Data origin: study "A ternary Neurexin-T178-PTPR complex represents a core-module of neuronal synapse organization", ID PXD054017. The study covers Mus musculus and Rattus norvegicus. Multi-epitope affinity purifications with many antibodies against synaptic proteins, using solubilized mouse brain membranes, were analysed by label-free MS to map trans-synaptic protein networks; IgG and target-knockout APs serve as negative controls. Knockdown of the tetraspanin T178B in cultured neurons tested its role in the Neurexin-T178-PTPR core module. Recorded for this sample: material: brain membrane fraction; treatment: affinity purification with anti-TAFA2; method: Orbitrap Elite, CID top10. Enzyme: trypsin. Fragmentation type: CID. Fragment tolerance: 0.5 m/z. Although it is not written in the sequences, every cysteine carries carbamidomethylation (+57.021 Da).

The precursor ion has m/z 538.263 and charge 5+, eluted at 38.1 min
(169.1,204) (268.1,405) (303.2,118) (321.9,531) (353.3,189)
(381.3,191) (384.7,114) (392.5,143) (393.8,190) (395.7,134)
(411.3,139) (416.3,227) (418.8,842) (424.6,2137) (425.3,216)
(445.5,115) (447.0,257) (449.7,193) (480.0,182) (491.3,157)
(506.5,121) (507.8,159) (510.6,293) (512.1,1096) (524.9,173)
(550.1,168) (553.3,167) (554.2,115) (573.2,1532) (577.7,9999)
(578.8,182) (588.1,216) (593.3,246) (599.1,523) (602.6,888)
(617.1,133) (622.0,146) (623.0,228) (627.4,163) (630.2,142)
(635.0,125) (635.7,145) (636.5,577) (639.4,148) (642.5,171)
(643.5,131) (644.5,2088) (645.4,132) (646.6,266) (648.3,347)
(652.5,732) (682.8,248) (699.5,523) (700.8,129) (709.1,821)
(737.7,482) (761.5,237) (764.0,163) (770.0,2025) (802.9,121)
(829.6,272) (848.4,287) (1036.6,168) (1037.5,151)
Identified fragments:
y3 +LQR: 416.3
y5^2 +PE: 321.9
y6 +G: 699.5
y11^2: 588.1
y12^2 +P: 636.5
y16^2: 829.6
y17^3 +H: 599.1
y19^3 +AA: 646.6
y22^3 +N[+0.9840]GT: 737.7
y23^3 +P: 770.0
b6: 593.3
b14^2: 644.5
b15^2 +E: 709.1
Call: IPAVPN[+0.9840]GTAAHGEAEPHGGHSGPELQR [0.90]
Bonds covered: 12 of 26
Protein's organism: Mus musculus